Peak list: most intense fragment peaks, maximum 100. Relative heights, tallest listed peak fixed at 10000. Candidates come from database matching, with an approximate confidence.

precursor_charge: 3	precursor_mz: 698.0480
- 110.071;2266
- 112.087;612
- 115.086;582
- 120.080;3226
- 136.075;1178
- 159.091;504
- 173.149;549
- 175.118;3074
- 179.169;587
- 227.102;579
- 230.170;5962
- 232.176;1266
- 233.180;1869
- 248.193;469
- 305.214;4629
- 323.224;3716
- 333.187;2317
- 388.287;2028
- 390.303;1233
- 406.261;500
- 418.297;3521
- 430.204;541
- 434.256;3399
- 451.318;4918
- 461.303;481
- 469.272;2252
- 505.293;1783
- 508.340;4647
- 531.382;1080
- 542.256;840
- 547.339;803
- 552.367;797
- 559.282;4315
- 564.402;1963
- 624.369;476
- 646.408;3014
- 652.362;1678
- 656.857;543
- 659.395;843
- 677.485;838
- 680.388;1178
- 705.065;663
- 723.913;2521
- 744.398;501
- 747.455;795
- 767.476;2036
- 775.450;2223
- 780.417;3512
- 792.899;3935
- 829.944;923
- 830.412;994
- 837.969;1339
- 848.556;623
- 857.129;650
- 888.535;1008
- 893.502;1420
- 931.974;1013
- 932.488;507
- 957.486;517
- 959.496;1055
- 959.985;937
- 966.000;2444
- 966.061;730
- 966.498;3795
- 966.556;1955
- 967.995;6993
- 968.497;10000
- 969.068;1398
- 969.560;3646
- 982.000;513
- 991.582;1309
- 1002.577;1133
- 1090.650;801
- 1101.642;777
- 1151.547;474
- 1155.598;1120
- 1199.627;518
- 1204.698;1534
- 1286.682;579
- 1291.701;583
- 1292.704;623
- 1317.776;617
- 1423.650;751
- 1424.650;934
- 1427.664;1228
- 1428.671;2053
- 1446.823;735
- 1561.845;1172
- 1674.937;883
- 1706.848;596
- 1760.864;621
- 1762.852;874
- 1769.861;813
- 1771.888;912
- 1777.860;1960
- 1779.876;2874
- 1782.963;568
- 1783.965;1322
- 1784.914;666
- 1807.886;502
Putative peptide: [TMTpro]-EAFQLFDRTGDGK[TMTpro] (confident)
Modifications: a TMTpro tag on the N-terminus and a TMTpro tag on K13 | Chemical formula: C81[13C]14H148N20[15N]4O28 | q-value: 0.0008 | Protein: Myosin light polypeptide 6 (MYL6, P60660)
Ion assignments: y1 451.318, y2 508.340, intact tag 305.214, b11++ 792.899, b4 780.417, b1 434.256, Imm-F 120.080, y6++ 469.272, b2 505.293, b3 652.362, b5 893.502, y4 680.388, b7 1155.598, y12++ 829.944, Imm-R-NH3 112.087, y9++ 656.857, int. DRTG 430.204, y8 1199.627, a1 406.261, a3 624.369
Looks chimeric with: [TMTpro]-IIDELNVK[TMTpro]PEGTR (3+), giving y1 175.118, y3 333.187, b2 531.382, y5 559.282, b3 646.408, b4 775.450, b5 888.535, y6 991.582, b6 1002.577, y7 1090.650, b7 1101.642, y8 1204.698, y9 1317.776, y10 1446.823, y11 1561.845, y12 1674.937

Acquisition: The biological material was derived from Homo sapiens. Protease used: trypsin. Fragmentation was carried out by HCD, with Orbitrap Exploris 480 as the instrument.